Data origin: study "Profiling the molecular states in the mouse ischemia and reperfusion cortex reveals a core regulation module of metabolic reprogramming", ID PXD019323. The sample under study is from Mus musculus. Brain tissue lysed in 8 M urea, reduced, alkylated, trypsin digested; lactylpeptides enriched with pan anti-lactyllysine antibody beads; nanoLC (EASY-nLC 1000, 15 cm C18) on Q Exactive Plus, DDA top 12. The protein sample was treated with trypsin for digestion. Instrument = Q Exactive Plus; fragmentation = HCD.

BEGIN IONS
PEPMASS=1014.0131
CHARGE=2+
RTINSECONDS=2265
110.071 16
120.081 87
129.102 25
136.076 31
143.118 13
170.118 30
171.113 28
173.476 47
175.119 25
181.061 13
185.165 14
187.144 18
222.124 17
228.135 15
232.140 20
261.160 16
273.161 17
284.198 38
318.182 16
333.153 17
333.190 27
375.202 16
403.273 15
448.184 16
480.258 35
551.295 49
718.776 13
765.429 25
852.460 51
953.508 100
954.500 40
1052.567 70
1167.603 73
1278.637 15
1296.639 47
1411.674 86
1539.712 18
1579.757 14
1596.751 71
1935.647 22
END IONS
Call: IGIFGQDEDVTSK(hib)AFTGR - strong
Modifications: hydroxyisobutyrylation on K13 | Matched intensity: 71% | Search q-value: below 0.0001 | Source protein: Sarcoplasmic/endoplasmic reticulum calcium ATPase 2 (Atp2a2, O55143) | Protein's organism: Mus musculus | Observed mass: 2026.012 Da
Labelled peaks: 120.081 immonium F; 143.118 a2+; 171.113 b2+; 175.119 y1+; 232.140 y2+; 261.160 int IF; 284.198 b3+; 318.182 int GIF; 333.190 y3+; 375.202 int GIFG; 448.184 int FGQD; 480.258 y4+; 551.295 y5+; 765.429 y6+; 852.460 y7+; 953.508 y8+; 1052.567 y9+; 1167.603 y10+; 1278.637 y11-H2O+; 1296.639 y11+; 1411.674 y12+; 1596.751 y14+